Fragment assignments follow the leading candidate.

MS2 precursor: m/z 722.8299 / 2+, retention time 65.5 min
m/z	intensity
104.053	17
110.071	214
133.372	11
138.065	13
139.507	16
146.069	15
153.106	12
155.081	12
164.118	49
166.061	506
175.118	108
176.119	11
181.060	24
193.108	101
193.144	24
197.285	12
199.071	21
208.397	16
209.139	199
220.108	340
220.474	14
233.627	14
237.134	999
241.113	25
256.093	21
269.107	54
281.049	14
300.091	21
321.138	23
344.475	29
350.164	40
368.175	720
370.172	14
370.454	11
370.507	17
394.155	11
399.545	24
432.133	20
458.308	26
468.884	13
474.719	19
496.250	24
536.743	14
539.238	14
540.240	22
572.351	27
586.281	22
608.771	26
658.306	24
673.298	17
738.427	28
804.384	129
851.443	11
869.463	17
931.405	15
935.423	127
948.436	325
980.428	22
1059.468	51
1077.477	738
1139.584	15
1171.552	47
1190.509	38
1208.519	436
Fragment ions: {"175.118": "y1+", "458.308": "y4+", "572.351": "y5+", "980.428": "y6+", "1077.477": "y7+", "539.238": "y7++", "1208.519": "y8+", "673.298": "y9++", "237.134": "b2+", "368.175": "b3+", "350.164": "b3-H2O+", "209.139": "a2+", "241.113": "int(HM-CO)", "269.107": "int(HM)", "104.053": "immonium M", "110.071": "immonium H", "176.119": "y1+ M+1"}
Putative IDs:
1. VHMPC(gsh)NGILR, very likely, 90%
Calculated monoisotopic mass: 1443.6421 Da
Share of listed intensity explained: 61%
Backbone bonds with an ion: 7 of 9
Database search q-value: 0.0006
Neutral mass: 1443.645 Da
Residues whose order the peaks leave open: G7-L9

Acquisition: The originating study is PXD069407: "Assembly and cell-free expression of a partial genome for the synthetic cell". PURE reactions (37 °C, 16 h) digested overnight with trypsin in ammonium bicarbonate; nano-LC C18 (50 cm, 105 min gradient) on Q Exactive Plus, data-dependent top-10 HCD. The sample: material: cell-free expression reaction (PURE system); time: 16 h at 37 °C; extract: tryptic digest. Digestion of the proteins employed trypsin.